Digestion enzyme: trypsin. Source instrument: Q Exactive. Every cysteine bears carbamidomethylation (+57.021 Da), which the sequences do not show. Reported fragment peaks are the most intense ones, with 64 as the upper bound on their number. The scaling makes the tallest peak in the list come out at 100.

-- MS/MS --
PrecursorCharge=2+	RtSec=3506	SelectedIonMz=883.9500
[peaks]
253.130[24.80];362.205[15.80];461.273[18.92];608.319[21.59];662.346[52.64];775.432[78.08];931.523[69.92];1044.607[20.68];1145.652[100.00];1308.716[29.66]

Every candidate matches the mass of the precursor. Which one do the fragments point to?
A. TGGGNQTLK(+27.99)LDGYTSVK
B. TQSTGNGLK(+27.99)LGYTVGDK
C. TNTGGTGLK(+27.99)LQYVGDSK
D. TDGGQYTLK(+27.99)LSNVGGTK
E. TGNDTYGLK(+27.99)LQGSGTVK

The peptide is TDGGQYTLK(+27.99)LSNVGGTK (D).

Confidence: 90%
Fragment annotation:
362.205,y4
461.273,y5
662.346,y7
775.432,y8
931.523,y9
1044.607,y10
1145.652,y11
1308.716,y12